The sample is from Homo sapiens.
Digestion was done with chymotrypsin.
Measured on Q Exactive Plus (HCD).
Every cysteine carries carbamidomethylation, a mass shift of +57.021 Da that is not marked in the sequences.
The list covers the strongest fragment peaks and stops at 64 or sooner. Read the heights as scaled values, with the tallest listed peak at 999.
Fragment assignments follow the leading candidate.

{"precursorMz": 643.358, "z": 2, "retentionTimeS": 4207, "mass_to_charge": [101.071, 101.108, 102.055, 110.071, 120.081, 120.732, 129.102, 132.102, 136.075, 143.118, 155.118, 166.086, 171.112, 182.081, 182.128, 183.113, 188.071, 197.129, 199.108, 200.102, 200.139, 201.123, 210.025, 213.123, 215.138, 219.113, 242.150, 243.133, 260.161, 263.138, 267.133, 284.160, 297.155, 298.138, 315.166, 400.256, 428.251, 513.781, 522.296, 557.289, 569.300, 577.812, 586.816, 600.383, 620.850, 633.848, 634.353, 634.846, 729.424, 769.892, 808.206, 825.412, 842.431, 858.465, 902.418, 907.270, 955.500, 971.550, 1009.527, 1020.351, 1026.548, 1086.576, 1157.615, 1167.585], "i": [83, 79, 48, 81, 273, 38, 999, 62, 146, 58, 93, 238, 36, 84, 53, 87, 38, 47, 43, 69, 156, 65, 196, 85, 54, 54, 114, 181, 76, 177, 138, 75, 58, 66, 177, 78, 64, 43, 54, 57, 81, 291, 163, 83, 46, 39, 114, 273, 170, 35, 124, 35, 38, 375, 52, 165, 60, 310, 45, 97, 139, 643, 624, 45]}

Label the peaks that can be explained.
y1 132.102 | y2 260.161 | y5 600.383 | y6 729.424 | y7 858.465 | y8 971.550 | y9 1086.576 | y10 1157.615 | b2 200.139 | b3 315.166 | b4 428.251 | b5 557.289 | b7 842.431 | b9 1026.548 | b9++ 513.781 | b10++ 577.812 | y2-H2O 242.150 | y2-NH3 243.133 | b2-H2O 182.128 | b2-NH3 183.113 | b3-H2O 297.155 | b3-NH3 298.138 | b7-NH3 825.412 | b9-NH3 1009.527 | b10-NH3++ 569.300 | a1 101.108 | a4 400.256 | precursor-H2O++ 634.353 | precursor-NH3++ 634.846 | internal AQ 200.102 | imm(Q) 101.071 | imm(E) 102.055

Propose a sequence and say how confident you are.
KADIEERLAQL
Chance of being right: 0.99

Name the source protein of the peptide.
Plectin (PLEC, Q15149), residues 2025 to 2035.

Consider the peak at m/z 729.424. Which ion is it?
The ion y6 accounts for m/z 729.424: the last 6 residues (ERLAQL), charge 1+.

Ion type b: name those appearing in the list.
b2, b3, b4, b5, b7, b9 and b10.